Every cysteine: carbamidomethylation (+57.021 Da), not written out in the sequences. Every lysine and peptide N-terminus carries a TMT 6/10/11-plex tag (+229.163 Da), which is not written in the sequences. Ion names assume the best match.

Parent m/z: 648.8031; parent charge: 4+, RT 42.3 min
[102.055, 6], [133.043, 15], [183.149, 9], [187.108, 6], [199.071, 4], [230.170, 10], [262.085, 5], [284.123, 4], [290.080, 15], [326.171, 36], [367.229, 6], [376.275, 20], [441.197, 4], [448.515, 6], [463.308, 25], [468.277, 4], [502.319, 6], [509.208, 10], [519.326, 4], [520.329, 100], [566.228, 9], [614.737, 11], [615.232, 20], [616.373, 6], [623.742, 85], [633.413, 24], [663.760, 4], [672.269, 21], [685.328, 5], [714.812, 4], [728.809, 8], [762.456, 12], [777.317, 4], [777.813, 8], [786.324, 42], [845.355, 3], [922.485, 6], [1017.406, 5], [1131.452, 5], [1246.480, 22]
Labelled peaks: 102.055 = E immonium; 133.043 = C(cam) immonium; 230.170 = tag ion; 262.085 = internal CE-CO; 290.080 = internal CE; 326.171 = internal DPI; 367.229 = b1; 376.275 = y1; 441.197 = internal DPID; 463.308 = y2; 468.277 = b2; 502.319 = y3-H2O; 509.208 = b7 2+; 520.329 = y3; 566.228 = b8 2+; 614.737 = b9-H2O 2+; 615.232 = b9-NH3 2+; 623.742 = b9 2+; 633.413 = y4; 663.760 = b10-NH3 2+; 672.269 = b10 2+; 685.328 = b4; 728.809 = b11 2+; 762.456 = y5; 777.317 = b12-H2O 2+; 777.813 = b12-NH3 2+; 786.324 = b12 2+; 845.355 = b5; 922.485 = y6; 1017.406 = b7; 1131.452 = b8; 1246.480 = b9
Interpretation: HTGCCGDNDPIDVCEIGSK
Certainty: 0.99
Modified residues: only the fixed ones | Elemental formula: C99[13C]8H172N28[15N]2O38S3 | Theoretical neutral mass: 2591.1820 Da | Precursor error: +0.5 ppm | Share of listed intensity explained: 93% | Backbone bonds with an ion: 16 of 18 | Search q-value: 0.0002 | From protein: Inorganic pyrophosphatase (Ppa1, Q9D819) | Location: 110-128 | Observed mass: 2591.183 Da | Residues whose order the peaks leave open: G3-C4, G6-D7

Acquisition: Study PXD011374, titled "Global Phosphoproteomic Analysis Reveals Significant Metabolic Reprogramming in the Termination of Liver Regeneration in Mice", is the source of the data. The analysed material came from Mus musculus. Recorded for this sample: material: liver; extract: phosphopeptides (IMAC enrichment). The protease used was trypsin. Spectra from Q Exactive Plus, fragmentation method HCD.